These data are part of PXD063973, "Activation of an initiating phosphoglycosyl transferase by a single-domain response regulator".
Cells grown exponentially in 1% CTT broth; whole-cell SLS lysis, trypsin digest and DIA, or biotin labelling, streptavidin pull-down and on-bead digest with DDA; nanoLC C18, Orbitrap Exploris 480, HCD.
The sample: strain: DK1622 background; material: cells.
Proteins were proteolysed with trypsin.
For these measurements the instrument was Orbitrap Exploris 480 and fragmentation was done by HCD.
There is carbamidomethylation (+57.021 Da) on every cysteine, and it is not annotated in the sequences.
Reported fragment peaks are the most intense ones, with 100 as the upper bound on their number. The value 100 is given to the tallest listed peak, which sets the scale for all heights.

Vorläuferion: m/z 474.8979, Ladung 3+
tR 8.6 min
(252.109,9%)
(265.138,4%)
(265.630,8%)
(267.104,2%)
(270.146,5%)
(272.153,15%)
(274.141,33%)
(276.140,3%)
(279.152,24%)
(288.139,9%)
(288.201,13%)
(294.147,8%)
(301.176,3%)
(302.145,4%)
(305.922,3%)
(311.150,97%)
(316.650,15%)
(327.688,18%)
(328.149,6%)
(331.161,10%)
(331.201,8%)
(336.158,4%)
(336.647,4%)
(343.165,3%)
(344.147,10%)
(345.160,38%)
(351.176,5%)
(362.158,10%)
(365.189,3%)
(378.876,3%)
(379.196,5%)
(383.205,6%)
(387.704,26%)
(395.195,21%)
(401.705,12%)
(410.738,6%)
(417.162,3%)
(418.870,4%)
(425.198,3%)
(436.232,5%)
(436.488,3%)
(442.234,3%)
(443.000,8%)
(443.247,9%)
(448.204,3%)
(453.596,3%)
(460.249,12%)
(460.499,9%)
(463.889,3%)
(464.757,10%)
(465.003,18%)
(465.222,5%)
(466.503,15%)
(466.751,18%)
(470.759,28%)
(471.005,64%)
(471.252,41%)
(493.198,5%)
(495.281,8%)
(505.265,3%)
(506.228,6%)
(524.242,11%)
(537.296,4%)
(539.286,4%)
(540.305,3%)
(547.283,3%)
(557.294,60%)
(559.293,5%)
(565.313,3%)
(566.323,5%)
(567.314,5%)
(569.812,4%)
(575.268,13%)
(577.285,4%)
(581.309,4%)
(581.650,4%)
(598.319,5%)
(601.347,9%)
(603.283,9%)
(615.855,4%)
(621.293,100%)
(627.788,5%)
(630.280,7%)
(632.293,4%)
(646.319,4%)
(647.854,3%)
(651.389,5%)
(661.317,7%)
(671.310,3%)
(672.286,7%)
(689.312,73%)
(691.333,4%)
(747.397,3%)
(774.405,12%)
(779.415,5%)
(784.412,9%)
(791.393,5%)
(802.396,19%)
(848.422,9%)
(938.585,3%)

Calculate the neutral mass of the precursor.
Applying (m/z − 1.00728) × 3 yields 1421.672 Da.

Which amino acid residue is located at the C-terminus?
K = lysine.

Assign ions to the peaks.
- 294.147: y2 +M[+15.9949]K
- 395.195: y3 +T
- 524.242: y4 +E
- 621.293: y5 +P
- 311.150: y5^2+
- 791.393: y7 +GL
- 848.422: y8 +G
- 362.158: b3 +SHH
- 575.268: b5 +NV
- 288.139: b5^2+
- 632.293: b6 +G
- 316.650: b6^2+
- 689.312: b7 +G
- 345.160: b7^2+
- 802.396: b8 +L
- 401.705: b8^2+
- 276.140: y2-18
- 331.201: y3-64
- 506.228: y4-18
- 557.294: y5-64
- 603.283: y5-18
- 279.152: y5-64^2+
- 302.145: y5-18^2+
- 344.147: b3-18
- 671.310: b7-18
- 672.286: b7-17
- 336.158: b7-18^2+
- 336.647: b7-17^2+
- 630.280: b12-17^2+
- 661.317: a7
- 774.405: a8
- 252.109: int. HN
- 328.149: int. PET
- 351.176: int. HNV

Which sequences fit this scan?
- SHHNVGGLPETM[+15.9949]K (very high)

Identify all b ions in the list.
b3, b5, b6, b7 and b8.